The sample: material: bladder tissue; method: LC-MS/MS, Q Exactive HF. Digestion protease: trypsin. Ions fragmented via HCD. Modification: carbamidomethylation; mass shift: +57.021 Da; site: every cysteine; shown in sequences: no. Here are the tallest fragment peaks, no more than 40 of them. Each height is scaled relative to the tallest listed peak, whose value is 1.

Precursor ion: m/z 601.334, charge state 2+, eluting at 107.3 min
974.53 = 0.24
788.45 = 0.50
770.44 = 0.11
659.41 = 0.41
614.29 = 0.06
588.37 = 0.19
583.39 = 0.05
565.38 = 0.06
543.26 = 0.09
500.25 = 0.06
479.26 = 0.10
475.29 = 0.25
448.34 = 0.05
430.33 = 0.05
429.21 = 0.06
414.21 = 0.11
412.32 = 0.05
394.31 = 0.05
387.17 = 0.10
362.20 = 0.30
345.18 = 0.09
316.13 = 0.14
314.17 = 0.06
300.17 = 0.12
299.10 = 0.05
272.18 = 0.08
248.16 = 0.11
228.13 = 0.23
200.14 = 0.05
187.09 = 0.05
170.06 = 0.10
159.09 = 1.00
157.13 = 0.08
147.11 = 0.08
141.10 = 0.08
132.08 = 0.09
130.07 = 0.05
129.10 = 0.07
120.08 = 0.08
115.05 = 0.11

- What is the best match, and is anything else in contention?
  1. (carb)-ALWEALLNTK (prob. 99%)

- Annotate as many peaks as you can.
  {"b1+": 115.05, "y1-H2O+": 129.10, "y1+": 147.11, "imm W": 159.09, "a2+": 200.14, "b2+": 228.13, "y2+": 248.16, "internal-LW-CO": 272.18, "internal-LW": 300.17, "internal-EAL": 314.17, "internal-WE": 316.13, "y3-NH3+": 345.18, "y3+": 362.20, "internal-WEA": 387.17, "b3+": 414.21, "internal-LWE": 429.21, "y4+": 475.29, "y8-NH3++": 479.26, "internal-LWEA": 500.25, "b4+": 543.26, "y5+": 588.37, "b5+": 614.29, "y6+": 659.41, "y7-H2O+": 770.44, "y7+": 788.45, "y8+": 974.53}

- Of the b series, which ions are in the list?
  b1, b2, b3, b4 and b5.

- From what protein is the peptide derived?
  Sec1 family domain-containing protein 2 (SCFD2, Q8WU76), residues 342 to 351.